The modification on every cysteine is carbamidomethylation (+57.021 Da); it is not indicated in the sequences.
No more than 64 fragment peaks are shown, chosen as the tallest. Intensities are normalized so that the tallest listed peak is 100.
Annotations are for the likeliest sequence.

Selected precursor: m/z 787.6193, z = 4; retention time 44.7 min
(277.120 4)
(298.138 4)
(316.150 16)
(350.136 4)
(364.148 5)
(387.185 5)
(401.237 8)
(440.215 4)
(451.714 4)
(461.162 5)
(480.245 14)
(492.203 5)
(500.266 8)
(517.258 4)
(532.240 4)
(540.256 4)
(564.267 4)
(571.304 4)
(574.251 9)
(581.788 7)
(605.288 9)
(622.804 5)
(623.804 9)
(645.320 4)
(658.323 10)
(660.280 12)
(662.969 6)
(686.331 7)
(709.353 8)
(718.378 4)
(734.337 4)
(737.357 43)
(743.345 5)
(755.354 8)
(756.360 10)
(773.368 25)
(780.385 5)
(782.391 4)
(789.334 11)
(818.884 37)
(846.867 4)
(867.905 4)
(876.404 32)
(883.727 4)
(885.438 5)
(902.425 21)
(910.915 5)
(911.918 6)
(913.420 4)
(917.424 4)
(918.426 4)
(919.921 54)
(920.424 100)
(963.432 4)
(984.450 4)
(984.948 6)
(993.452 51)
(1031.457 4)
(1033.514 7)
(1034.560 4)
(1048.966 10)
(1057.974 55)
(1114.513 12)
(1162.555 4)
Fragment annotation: 480.25 -> y4 | 917.42 -> y7 +HYH | 622.80 -> y10^2+ +VLD | 658.32 -> y11^2+ +A | 737.36 -> y13^2+ +GT | 818.88 -> y14^2+ +Y | 876.40 -> y15^2+ +D | 919.92 -> y16^2+ +S | 993.45 -> y17^2+ +F | 1057.97 -> y18^2+ +E | 1114.51 -> y19^2+ +I | 743.35 -> y19^3+ | 316.15 -> b3 +LSD | 500.27 -> b5 +IA | 571.30 -> b6 +A | 686.33 -> b7 +D | 773.37 -> b8 +S | 920.42 -> b9 +F | 1033.51 -> b10 +I | 1162.56 -> b11 +E | 564.27 -> y9-18^2+ | 910.92 -> y16-18^2+ | 984.45 -> y17-18^2+ | 984.95 -> y17-17^2+ | 1048.97 -> y18-18^2+ | 298.14 -> b3-18 | 755.35 -> b8-18 | 902.43 -> b9-18 | 277.12 -> int(EF) | 350.14 -> int(DSF) | 364.15 -> int(EFS) | 387.19 -> int(SDIA) | 918.43 -> y7 iso1
Interpretation: LSDIAADSFIEFSDYGTAVLDHYHDAFK [99%]
PTMs: none; Elemental formula: C144H203N33O47; Error: -0.9 ppm; Intensity explained: 76%; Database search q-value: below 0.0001

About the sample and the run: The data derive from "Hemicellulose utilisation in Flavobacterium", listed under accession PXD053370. Species of origin: Flavobacterium sp. F52. The proteins were cleaved with trypsin. Spectra were acquired on Orbitrap Fusion.